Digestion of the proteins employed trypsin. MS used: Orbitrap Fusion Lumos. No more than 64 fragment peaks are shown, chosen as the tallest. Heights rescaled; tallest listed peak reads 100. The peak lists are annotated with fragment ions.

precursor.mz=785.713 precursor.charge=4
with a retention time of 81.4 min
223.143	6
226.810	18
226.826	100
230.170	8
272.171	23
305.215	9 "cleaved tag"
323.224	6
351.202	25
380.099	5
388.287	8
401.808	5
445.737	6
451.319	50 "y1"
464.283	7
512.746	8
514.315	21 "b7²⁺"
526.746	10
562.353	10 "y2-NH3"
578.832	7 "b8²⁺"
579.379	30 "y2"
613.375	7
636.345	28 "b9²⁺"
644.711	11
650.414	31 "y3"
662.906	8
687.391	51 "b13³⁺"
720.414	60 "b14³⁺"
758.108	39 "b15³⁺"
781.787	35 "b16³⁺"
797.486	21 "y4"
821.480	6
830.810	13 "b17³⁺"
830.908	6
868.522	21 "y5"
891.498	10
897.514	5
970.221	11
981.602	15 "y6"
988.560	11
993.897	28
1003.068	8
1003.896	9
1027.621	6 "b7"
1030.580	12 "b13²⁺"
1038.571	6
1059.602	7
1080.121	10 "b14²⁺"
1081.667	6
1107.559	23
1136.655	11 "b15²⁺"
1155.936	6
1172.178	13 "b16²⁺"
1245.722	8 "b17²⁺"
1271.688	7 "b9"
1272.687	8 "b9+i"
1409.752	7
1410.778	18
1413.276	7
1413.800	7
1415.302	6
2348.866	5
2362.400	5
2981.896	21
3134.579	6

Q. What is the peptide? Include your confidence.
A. [TMTpro]-LRPIAGDEDVQK[TMTpro]EVLAFAQK[TMTpro] [secure, 99%]

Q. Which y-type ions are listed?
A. y1, y2, y3, y4, y5 and y6.

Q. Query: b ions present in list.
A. b7, b8, b9, b13, b14, b15, b16 and b17.

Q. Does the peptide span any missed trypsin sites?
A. 1, namely after K12.